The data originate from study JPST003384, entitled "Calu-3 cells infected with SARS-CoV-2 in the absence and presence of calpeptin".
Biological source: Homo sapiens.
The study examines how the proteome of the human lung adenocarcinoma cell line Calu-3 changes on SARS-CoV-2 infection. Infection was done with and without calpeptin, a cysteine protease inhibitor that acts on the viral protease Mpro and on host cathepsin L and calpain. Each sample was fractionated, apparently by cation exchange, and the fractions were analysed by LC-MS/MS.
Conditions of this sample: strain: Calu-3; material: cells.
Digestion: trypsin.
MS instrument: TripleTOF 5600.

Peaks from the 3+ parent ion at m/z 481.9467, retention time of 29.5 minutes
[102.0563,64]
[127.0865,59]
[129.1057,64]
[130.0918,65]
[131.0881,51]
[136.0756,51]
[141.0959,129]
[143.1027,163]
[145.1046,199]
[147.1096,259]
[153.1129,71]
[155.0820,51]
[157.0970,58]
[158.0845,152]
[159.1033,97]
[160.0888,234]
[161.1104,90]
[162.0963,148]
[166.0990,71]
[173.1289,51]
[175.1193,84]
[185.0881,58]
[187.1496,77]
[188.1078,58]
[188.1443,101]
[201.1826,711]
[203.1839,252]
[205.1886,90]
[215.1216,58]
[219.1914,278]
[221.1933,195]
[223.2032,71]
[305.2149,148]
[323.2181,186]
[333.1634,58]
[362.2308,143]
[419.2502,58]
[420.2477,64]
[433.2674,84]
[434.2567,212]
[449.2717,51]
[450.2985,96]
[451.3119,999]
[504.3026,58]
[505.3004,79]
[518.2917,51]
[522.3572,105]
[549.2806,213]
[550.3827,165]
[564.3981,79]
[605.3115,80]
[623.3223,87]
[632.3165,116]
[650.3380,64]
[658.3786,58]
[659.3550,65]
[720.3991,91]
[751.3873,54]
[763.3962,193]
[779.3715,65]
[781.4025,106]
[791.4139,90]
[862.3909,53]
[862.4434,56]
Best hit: [iTRAQ8plex]-EDTETIK[iTRAQ8plex]
Confidence: 90%
PTMs: an iTRAQ 8-plex tag on the N-terminus and an iTRAQ 8-plex tag on K7
Molecular formula: C48[13C]14H106N14[15N]2O22
Theoretical neutral mass: 1442.8078 Da
Explained intensity: 22%
Backbone bonds with an ion: 6 of 6
Measured neutral mass: 1442.818 Da
Fragment matches: {"102.06": "imm(E)", "434.26": "b1", "451.31": "y1", "549.28": "b2", "564.40": "y2", "632.32": "b3-H2O", "650.34": "b3", "779.37": "b4"}